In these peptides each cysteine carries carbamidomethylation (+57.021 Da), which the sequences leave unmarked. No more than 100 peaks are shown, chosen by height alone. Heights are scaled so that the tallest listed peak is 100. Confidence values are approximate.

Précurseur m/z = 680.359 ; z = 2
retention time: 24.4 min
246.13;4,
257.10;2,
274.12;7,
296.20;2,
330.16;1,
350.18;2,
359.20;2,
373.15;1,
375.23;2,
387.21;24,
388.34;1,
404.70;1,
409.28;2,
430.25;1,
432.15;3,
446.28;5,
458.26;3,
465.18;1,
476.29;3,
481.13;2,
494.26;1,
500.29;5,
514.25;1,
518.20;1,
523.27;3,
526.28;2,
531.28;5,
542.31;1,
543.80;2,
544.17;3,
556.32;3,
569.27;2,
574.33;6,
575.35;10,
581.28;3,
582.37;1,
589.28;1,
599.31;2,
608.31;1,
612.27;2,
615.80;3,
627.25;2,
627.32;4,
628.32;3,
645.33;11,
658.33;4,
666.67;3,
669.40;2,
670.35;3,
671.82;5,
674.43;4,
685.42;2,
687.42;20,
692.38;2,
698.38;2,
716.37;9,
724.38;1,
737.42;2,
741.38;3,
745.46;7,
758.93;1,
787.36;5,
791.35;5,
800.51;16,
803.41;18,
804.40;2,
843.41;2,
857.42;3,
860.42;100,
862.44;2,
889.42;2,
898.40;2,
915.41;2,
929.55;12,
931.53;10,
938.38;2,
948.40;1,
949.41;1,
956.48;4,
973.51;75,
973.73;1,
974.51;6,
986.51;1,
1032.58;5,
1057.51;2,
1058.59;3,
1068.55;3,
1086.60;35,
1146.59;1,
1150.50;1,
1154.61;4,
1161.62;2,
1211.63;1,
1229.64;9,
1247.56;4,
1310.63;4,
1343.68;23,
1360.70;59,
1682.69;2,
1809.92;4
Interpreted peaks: [(645.33, "y5"), (716.37, "y6"), (803.41, "y7"), (860.42, "y8"), (973.51, "y9"), (1086.60, "y10"), (543.80, "y10++"), (274.12, "b2"), (387.21, "b3"), (500.29, "b4"), (627.32, "y5-H2O"), (350.18, "y6-NH3++"), (843.41, "y8-NH3"), (956.48, "y9-NH3"), (246.13, "a2"), (628.32, "y5-H2O 13C"), (804.40, "y7 13C"), (974.51, "y9 13C")]
First choice: ICIIGSANINER (99%)
Molecular formula: C56H98N18O19S
Monoisotopic mass: 1358.6976 Da
Bonds covered: 6 of 11

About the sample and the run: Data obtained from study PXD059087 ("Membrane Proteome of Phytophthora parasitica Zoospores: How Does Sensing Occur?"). The material is from Phytophthora nicotianae. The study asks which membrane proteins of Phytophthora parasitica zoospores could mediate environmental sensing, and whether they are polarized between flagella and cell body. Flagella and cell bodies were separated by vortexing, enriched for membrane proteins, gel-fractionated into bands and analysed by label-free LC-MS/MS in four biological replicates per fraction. The peptides come from proteins digested with trypsin. MS instrument: timsTOF Pro.